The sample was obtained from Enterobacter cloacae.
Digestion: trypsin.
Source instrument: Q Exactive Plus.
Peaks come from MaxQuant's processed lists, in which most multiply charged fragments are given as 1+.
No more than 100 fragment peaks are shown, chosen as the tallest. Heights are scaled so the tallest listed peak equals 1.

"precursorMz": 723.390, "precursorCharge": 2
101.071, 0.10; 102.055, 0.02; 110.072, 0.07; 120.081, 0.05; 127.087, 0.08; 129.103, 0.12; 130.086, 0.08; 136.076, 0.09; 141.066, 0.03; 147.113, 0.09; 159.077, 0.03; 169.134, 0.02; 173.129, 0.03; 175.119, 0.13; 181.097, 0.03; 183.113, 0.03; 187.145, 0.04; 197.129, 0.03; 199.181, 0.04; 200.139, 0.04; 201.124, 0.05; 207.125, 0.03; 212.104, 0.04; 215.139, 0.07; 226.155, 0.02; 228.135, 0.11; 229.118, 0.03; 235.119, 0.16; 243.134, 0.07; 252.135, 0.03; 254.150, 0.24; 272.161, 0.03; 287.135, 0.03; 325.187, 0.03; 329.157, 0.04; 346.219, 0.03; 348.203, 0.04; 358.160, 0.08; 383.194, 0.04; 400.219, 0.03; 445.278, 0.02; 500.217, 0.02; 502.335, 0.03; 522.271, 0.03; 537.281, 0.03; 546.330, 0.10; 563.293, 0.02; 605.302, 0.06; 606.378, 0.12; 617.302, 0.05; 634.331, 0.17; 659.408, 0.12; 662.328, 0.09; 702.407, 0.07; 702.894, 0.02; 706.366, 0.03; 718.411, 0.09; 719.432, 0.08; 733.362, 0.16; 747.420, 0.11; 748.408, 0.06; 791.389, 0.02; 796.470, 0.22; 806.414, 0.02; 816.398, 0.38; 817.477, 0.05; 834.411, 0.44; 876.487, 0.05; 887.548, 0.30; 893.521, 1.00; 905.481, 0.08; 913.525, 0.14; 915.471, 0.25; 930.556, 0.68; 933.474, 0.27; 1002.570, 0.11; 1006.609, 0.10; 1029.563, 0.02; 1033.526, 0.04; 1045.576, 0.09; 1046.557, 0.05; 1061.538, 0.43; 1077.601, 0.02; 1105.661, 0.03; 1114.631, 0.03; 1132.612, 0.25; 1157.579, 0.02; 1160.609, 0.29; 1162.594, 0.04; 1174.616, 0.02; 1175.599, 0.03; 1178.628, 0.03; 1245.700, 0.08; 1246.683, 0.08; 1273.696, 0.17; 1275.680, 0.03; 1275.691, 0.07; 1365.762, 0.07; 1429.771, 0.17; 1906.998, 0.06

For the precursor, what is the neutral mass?
1444.765 Da, the result of (m/z minus 1.00728) times 2.

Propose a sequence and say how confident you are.
1) GTLEDPNLFIK[Carbamyl]R (confidence 0.90)

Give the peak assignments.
{"175.12": "y1", "346.22": "y2", "606.38": "y4", "930.56": "y7", "1045.58": "y8", "1174.62": "y9", "159.08": "b2", "272.16": "b3", "913.53": "y7-NH3", "1157.58": "y9-NH3", "141.07": "b2-H2O", "254.15": "b3-H2O", "383.19": "b4-H2O", "102.06": "Imm-E", "120.08": "Imm-F"}

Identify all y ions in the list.
y1, y2, y4, y7, y8 and y9.

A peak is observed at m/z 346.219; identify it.
The peak at m/z 346.219 belongs to y2, i.e. the last 2 residues (KR), charge 1+.

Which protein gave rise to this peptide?
Chaperone protein HtpG (htpG, A0AB37VPK7), residues 606 to 617.